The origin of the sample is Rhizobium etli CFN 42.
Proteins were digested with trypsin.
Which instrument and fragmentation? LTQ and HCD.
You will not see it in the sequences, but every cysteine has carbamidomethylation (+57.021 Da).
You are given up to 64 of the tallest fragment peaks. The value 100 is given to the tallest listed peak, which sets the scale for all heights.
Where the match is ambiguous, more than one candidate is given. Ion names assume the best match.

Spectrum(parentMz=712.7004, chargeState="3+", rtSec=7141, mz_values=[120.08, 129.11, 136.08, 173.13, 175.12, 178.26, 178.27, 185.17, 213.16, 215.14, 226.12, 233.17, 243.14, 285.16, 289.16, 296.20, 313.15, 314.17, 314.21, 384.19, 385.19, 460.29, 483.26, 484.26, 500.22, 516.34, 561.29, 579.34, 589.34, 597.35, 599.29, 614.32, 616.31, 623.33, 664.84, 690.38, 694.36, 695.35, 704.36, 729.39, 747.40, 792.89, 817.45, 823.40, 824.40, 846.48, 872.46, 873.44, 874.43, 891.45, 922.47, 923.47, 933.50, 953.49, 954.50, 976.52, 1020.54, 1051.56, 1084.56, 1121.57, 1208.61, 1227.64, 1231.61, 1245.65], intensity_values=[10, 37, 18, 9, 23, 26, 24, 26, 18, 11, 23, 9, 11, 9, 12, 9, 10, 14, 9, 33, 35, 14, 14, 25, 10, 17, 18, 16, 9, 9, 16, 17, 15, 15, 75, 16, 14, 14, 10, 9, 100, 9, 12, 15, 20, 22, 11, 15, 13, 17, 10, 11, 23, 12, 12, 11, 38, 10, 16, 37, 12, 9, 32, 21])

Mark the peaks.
{"y1": 175.12, "y4": 460.29, "y5": 589.34, "y6": 690.38, "y7": 747.40, "y8": 846.48, "y9": 933.50, "y10": 1020.54, "y12": 1245.65, "y12²⁺": 623.33, "b2": 213.16, "b3": 314.21, "b8": 891.45, "y7-H2O": 729.39, "y12-H2O": 1227.64, "y12-H2O²⁺": 614.32, "b3-H2O": 296.20, "b8-H2O": 873.44, "a2": 185.17, "internal PQS": 313.15, "internal EIA": 314.17, "immonium Y": 136.08}

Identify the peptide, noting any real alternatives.
* LVTVEEGYPQSSVGTEIATR, 99%